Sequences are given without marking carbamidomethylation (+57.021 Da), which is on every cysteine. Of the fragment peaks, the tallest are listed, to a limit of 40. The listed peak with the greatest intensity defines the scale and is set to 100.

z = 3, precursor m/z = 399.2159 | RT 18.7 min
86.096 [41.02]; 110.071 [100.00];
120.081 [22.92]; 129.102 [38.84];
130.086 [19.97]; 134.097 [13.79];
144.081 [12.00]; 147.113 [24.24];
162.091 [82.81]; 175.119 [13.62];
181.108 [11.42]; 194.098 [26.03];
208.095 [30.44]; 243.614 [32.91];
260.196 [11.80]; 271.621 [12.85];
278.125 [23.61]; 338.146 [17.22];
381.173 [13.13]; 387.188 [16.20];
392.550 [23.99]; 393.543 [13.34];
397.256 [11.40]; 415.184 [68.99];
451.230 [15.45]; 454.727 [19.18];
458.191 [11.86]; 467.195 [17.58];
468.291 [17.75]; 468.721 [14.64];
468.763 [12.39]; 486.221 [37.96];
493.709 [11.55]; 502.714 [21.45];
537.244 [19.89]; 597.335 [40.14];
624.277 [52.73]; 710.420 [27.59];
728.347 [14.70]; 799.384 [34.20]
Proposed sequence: [Delta:H(2)C(2)]-HNHALEAHLK
Conf.: 85%
Alternatives: none in contention
Share of listed intensity explained: 62%; Bond coverage: 8 of 9; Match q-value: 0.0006; Protein's organism: Caenorhabditis elegans
Peak labels:
m/z 86.096: imm L/I
m/z 110.071: imm H
m/z 129.102: y1-18
m/z 130.086: y1-17
m/z 147.113: y1
m/z 208.095: b3^2+
m/z 243.614: b4^2+
m/z 260.196: y2
m/z 278.125: b2
m/z 338.146: int. EAH
m/z 387.188: a3
m/z 393.543: prec-17^3+
m/z 397.256: y3
m/z 415.184: b3
m/z 451.230: int. HALE
m/z 468.291: y4
m/z 468.721: b8^2+
m/z 486.221: b4
m/z 597.335: y5
m/z 710.420: y6
m/z 728.347: b6
m/z 799.384: b7

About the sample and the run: Material from Caenorhabditis elegans was analysed. The sample: treatment: BS3 cross-linking; dose: 0.5 mM BS3; extract: in-gel trypsin digest of cross-linked bands. The proteins underwent trypsin digestion. Spectra from Orbitrap Ascend.